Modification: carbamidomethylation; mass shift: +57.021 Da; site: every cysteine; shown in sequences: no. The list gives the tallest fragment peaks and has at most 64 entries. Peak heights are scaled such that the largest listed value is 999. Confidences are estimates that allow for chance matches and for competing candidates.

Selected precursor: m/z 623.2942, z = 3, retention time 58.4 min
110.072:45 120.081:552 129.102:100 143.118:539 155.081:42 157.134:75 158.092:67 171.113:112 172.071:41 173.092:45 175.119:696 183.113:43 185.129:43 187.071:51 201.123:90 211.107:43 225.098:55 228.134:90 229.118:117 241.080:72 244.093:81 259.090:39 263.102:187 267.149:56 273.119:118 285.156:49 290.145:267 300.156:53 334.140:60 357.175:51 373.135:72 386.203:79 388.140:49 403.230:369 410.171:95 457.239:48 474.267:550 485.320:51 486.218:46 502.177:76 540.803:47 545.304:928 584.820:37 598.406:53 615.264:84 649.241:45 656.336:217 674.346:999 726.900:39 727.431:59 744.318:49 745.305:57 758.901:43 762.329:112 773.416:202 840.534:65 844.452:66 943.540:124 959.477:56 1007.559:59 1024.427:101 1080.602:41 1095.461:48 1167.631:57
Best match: INEEEFFDAVEAALDR (confidence 99%)
Formula: C82H122N20O30
Theoretical neutral mass: 1866.8636 Da
Precursor error: -1.5 ppm
Share of listed intensity explained: 86%
Bonds covered: 14 of 15
Precursor neutral mass: 1866.861 Da
Annotation:
* 175.12 = y1
* 290.15 = y2
* 403.23 = y3
* 474.27 = y4
* 545.30 = y5
* 674.35 = y6
* 773.42 = y7
* 844.45 = y8
* 959.48 = y9
* 228.13 = b2
* 357.18 = b3
* 486.22 = b4
* 615.26 = b5
* 762.33 = b6
* 1024.43 = b8
* 1095.46 = b9
* 158.09 = y1-NH3
* 273.12 = y2-NH3
* 386.20 = y3-NH3
* 457.24 = y4-NH3
* 656.34 = y6-H2O
* 211.11 = b2-NH3
* 744.32 = b6-H2O
* 745.31 = b6-NH3
* 143.12 = int AV-CO
* 157.13 = int AL-CO
* 171.11 = int AV
* 185.13 = int AL
* 187.07 = int DA
* 201.12 = int VE-CO
* 229.12 = int VE
* 241.08 = int EE-H2O
* 244.09 = int NE
* 259.09 = int EE
* 263.10 = int FD
* 300.16 = int AVE
* 334.14 = int FDA
* 373.14 = int NEE
* 410.17 = int FFD
* 502.18 = int NEEE
* 120.08 = imm(F)

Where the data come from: organism=Homo sapiens. MS/MS fragmentation: HCD.